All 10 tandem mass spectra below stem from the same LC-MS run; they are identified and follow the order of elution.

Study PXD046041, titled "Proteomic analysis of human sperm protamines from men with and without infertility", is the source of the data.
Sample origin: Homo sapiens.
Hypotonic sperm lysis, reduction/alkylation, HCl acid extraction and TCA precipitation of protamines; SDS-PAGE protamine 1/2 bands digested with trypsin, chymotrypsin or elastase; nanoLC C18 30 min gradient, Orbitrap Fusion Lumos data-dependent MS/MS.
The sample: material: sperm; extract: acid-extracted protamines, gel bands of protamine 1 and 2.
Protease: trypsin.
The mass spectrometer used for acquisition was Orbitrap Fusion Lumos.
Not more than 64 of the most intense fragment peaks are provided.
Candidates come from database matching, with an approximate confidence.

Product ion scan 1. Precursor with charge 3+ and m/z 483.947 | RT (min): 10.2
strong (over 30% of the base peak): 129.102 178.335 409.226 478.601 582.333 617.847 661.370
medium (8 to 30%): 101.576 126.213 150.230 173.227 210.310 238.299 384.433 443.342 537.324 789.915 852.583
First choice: KSAPSTGGVKKPHR
Posterior probability: 90%
Matched intensity: 49%
Assignments: y3 at 409.23, y4 at 537.32, y11(2+) at 582.33, y12(2+) at 617.85, y13(2+) at 661.37

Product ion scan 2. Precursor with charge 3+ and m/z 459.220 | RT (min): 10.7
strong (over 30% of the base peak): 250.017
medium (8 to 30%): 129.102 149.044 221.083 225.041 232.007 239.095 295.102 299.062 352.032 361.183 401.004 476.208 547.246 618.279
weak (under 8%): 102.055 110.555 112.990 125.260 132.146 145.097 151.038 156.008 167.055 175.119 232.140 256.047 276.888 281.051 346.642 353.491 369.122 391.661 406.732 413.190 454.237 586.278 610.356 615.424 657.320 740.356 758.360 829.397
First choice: AKEEAGATAADEGR
Posterior probability: 99%
Matched intensity: 24%
Assignments: y1 at 175.12, y2 at 232.14, y3 at 361.18, y4 at 476.21, y5 at 547.25, y6 at 618.28, b6 at 586.28, b7 at 657.32, b8 at 758.36, b9 at 829.40, b8-H2O at 740.36, E immonium at 102.06

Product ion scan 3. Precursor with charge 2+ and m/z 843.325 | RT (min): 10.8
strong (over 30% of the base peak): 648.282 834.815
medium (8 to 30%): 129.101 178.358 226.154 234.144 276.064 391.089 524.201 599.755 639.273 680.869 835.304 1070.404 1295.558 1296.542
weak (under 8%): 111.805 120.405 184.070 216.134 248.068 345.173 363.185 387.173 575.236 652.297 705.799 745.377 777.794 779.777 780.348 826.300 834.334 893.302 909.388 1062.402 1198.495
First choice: NC[+58.0055]DPKC[+58.0055]EQKC[+58.0055]ESK
Posterior probability: 99%
Matched intensity: 78%
Assignments: y2 at 234.14, y3 at 363.19, y4 at 524.20, y5 at 652.30, y6 at 780.35, y7 at 909.39, y8 at 1070.40, y9 at 1198.50, y9(2+) at 599.76, y10 at 1295.56, y10(2+) at 648.28, y11(2+) at 705.80, b2 at 276.06, b3 at 391.09, y1-H2O at 129.10, y2-H2O at 216.13, y3-H2O at 345.17, y10-H2O(2+) at 639.27, y12-NH3(2+) at 777.79, a2 at 248.07, prec-NH3(2+) at 834.82, PK internal at 226.15

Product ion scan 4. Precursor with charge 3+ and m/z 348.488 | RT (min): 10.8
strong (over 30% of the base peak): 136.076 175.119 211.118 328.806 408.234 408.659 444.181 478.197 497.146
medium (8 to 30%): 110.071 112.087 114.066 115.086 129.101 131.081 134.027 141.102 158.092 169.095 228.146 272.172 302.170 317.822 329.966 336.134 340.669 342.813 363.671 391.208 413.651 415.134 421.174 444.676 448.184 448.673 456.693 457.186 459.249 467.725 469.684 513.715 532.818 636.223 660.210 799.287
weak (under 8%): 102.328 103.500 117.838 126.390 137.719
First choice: ARYRC[+58.0055]C[+58.0055]R
Posterior probability: 99%
Matched intensity: 45%
Assignments: y1 at 175.12, y2 at 336.13, y3 at 497.15, y5(2+) at 408.66, b2 at 228.15, b3 at 391.21, y1-NH3 at 158.09, y4-NH3 at 636.22, y5-NH3 at 799.29, y6-NH3(2+) at 478.20, b2-NH3 at 211.12, prec-NH3(3+) at 342.81, R-NH3 immonium at 112.09, Y immonium at 136.08

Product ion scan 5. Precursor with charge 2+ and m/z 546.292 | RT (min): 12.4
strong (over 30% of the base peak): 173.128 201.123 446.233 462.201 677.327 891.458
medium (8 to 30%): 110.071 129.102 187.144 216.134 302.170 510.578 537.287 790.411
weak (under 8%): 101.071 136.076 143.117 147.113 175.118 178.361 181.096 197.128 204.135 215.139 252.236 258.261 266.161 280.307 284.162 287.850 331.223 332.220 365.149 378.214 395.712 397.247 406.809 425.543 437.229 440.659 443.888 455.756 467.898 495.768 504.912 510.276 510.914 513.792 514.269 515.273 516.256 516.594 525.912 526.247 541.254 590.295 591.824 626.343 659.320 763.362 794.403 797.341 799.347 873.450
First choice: TVTISKPC[+58.0055]GK
Posterior probability: 99%
Matched intensity: 79%
Assignments: y1 at 147.11, y2 at 204.14, y3 at 365.15, y4 at 462.20, y5 at 590.30, y6 at 677.33, y7 at 790.41, y7(2+) at 395.71, y8 at 891.46, y8(2+) at 446.23, y9(2+) at 495.77, b2 at 201.12, b3 at 302.17, y1-H2O at 129.10, y6-H2O at 659.32, y8-H2O at 873.45, y8-H2O(2+) at 437.23, b3-H2O at 284.16, b4-H2O at 397.25, a2 at 173.13, prec-H2O(2+) at 537.29, TI-CO internal at 187.14, TI-H2O internal at 197.13, TI internal at 215.14, SK internal at 216.13

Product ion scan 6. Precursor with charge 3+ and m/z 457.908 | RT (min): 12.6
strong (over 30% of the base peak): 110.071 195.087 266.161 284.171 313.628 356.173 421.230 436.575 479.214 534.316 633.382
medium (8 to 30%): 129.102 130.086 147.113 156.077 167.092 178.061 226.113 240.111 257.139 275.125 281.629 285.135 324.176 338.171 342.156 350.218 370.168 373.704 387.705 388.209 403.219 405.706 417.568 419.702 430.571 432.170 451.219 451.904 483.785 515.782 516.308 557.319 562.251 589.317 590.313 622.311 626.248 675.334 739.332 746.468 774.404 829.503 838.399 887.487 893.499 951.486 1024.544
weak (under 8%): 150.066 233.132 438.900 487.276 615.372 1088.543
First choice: GHFHM[+15.9949]IVIHHK
Posterior probability: 99%
Matched intensity: 81%
Assignments: y1 at 147.11, y2 at 284.17, y3 at 421.23, y4 at 534.32, y5 at 633.38, y6 at 746.47, y7 at 893.50, y8(2+) at 515.78, y9(2+) at 589.32, y10(3+) at 438.90, b2 at 195.09, b3 at 342.16, b4 at 479.21, b4(2+) at 240.11, b5 at 626.25, b5(2+) at 313.63, b6 at 739.33, b6(2+) at 370.17, b7 at 838.40, b7(2+) at 419.70, b8 at 951.49, b9 at 1088.54, y1-H2O at 129.10, y1-NH3 at 130.09, y2-H2O at 266.16, y3-H2O at 403.22, y7-CH4SO at 829.50, y8-CH4SO(2+) at 483.79, y9-CH4SO(2+) at 557.32, b5-CH4SO at 562.25, b6-CH4SO at 675.33, b7-CH4SO at 774.40, b8-CH4SO at 887.49, b9-CH4SO at 1024.54, a2 at 167.09, a4 at 451.22, prec-CH4SO(3+) at 436.58, prec-H2O(3+) at 451.90, HF-CO internal at 257.14, HH internal at 275.13, HF internal at 285.14, VIH internal at 350.22, IHH internal at 388.21, FHM[+15.9949] internal at 432.17, VIHH internal at 487.28, H immonium at 110.07

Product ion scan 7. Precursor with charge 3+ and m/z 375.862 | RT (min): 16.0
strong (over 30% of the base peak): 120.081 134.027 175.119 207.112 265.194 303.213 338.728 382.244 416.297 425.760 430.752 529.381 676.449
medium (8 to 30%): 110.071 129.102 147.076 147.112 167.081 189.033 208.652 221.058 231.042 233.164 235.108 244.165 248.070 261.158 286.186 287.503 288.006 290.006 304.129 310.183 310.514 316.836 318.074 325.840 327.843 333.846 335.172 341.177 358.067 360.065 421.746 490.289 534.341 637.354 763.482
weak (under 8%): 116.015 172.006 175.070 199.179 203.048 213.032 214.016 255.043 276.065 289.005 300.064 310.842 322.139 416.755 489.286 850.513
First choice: NC[+58.0055]SSFLIKR
Posterior probability: 99%
Matched intensity: 60%
Assignments: y1 at 175.12, y2 at 303.21, y3 at 416.30, y3(2+) at 208.65, y4 at 529.38, y4(2+) at 265.19, y5 at 676.45, y5(2+) at 338.73, y6 at 763.48, y6(2+) at 382.24, y7 at 850.51, y7(2+) at 425.76, b2 at 276.07, y2-NH3 at 286.19, y7-H2O(2+) at 416.76, a2 at 248.07, SS-CO internal at 147.08, SS internal at 175.07, SF-CO internal at 207.11, FL-CO internal at 233.16, SF internal at 235.11, FL internal at 261.16, SSF-H2O internal at 304.13, SSF internal at 322.14, F immonium at 120.08

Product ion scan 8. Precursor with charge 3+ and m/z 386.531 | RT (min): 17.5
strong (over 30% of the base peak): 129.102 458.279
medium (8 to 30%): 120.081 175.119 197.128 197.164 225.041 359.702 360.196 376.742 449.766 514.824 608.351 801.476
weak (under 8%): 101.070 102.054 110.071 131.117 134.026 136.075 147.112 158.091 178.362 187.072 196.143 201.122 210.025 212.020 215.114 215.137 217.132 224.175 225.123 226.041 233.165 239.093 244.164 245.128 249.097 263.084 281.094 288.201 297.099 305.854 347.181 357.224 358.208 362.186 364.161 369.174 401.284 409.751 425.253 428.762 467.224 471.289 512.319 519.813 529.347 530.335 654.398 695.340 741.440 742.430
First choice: C[+58.0055]FLQHINPK
Posterior probability: 99%
Matched intensity: 23%
Assignments: y1 at 147.11, y2 at 244.16, y3 at 358.21, y4 at 471.29, y5 at 608.35, y7(2+) at 425.25, y1-H2O at 129.10, y6-NH3(2+) at 360.20, a1 at 134.03, a2 at 281.09, Q immonium at 101.07, H immonium at 110.07, F immonium at 120.08

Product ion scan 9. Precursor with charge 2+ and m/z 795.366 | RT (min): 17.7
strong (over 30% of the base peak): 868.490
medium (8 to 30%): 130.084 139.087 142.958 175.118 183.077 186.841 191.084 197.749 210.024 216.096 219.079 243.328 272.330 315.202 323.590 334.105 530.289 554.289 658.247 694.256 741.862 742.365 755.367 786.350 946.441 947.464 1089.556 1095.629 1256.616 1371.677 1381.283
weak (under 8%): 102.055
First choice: M[+15.9949]ADC[+58.0055]GGLPQISQPAK
Posterior probability: 90%
Matched intensity: 55%
Assignments: y3 at 315.20, y5 at 530.29, y8 at 868.49, y11 at 1095.63, y12 at 1256.62, y13 at 1371.68, b2 at 219.08, b3 at 334.11, y1-NH3 at 130.08, b7-CH4SO at 658.25, a2 at 191.08, prec-H2O(2+) at 786.35, SQ internal at 216.10, PQISQ internal at 554.29

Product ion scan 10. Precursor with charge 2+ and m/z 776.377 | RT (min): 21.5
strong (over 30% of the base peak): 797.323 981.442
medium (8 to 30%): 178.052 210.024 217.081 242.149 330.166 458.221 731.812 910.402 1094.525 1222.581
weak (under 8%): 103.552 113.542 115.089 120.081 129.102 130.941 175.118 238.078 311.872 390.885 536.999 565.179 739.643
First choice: TDIQIALPSGC[+58.0055]YGR
Posterior probability: 99%
Matched intensity: 75%
Assignments: y1 at 175.12, y7 at 797.32, y8 at 910.40, y9 at 981.44, y10 at 1094.53, y11 at 1222.58, b2 at 217.08, b3 at 330.17, b4 at 458.22, IQ internal at 242.15